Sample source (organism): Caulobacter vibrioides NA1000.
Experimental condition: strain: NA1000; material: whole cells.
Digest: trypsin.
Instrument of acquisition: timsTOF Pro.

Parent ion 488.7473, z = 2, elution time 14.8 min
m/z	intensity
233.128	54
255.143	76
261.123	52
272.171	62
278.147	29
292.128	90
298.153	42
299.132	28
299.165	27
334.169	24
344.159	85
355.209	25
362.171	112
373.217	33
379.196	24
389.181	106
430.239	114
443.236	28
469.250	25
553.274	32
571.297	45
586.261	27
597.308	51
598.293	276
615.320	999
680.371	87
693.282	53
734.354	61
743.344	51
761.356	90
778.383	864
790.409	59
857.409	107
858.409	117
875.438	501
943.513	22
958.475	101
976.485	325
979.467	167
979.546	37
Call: TPYQGGTPR, 99%
Modified residues: none
Calculated mass: 975.4774 Da
Error: +2.7 ppm
Matched intensity: 80%
Cleavages seen: 6 of 8
Taxon: Caulobacter vibrioides
Order not shown by the fragments: Q4-G5, P8-R9
Identified fragments: 233.128 (internal PY-CO); 255.143 (y2-NH3); 261.123 (internal PY); 272.171 (y2); 292.128 (internal YQ); 344.159 (b3-H2O); 355.209 (y3-H2O); 362.171 (b3); 373.217 (y3); 389.181 (internal PYQ); 430.239 (y4); 469.250 (y5-H2O); 586.261 (b6-H2O); 597.308 (y6-H2O); 598.293 (y6-NH3); 615.320 (y6); 761.356 (y7-NH3); 778.383 (y7); 858.409 (y8-NH3); 875.438 (y8); 976.485 (prec)